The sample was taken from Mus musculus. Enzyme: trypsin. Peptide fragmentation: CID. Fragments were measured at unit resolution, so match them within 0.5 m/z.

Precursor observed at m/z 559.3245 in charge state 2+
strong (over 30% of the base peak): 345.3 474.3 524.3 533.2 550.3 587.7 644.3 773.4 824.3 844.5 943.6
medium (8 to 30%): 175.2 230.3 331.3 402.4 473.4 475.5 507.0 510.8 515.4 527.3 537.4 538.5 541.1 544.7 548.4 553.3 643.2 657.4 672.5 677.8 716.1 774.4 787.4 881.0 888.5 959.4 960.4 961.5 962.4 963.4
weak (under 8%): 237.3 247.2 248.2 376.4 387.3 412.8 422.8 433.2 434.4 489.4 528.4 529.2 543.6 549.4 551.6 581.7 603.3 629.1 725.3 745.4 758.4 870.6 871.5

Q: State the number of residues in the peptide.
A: 8 amino acid residues.

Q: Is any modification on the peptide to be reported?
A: Reportable modification: yes; a TMT 6/10/11-plex tag on the N-terminus.

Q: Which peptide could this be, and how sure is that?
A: [TMT6plex]-TALEEAVR - 0.99

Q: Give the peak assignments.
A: 550.3 -> precursor-H2O++ | 474.3 -> y4 | 773.4 -> b5 | 644.3 -> b4 | 844.5 -> b6 | 345.3 -> y3 | 943.6 -> b7 | 787.4 -> y7 | 515.4 -> b3 | 175.2 -> y1 | 774.4 -> b5 13C | 402.4 -> b2 | 331.3 -> b1 | 475.5 -> y4 13C | 603.3 -> y5 | 745.4 -> a5

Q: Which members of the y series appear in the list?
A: y1, y3, y4, y5 and y7.

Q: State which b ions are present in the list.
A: b1, b2, b3, b4, b5, b6 and b7.